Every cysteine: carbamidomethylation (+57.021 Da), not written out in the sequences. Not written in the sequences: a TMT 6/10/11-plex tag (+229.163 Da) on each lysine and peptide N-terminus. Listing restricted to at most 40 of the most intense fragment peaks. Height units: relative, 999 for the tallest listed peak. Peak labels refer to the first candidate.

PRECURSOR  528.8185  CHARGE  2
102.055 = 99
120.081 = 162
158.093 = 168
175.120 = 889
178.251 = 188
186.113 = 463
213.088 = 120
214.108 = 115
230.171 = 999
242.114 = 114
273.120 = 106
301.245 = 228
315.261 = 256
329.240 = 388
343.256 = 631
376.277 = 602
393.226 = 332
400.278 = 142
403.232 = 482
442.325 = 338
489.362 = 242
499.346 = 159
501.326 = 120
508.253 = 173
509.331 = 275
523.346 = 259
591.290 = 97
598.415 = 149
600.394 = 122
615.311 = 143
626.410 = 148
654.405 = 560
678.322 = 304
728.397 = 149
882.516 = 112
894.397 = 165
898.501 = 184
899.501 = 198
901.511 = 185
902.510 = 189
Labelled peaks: y_1-NH3 158.093, y_1 175.120, intact tag 230.171, y_2-NH3 273.120, a_1 301.245, b_1 329.240, y_3 403.232, b_2 442.325, y_5 615.311, a_4 626.410, b_4 654.405, y_6 728.397, b_6 882.516
Peptide: VLPDLDR
Est. probability: 0.95
PTMs: only the fixed ones | Molecular formula: C44[13C]4H82N11[15N]O14 | Theoretical neutral mass: 1055.6178 Da | Precursor error: +4.4 ppm | Share of listed intensity explained: 44% | Cleavages seen: 4 of 6 | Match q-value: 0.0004 | Protein match: Prokaryotic membrane lipoprotein lipid attachment site profile (Dhaf_1643, B8FPG4) | Measured neutral mass: 1055.622 Da | Order taken from the database: P3-D4, L5-D6

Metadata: The sample is from Desulfitobacterium hafniense DCB-2. Conditions of this sample: strain: DCB-2; material: cells; extract: OFF-Gel peptide fraction; fraction: 01. Proteins were subjected to digestion with trypsin. The instrument was Orbitrap Fusion Lumos, and the fragmentation method was HCD.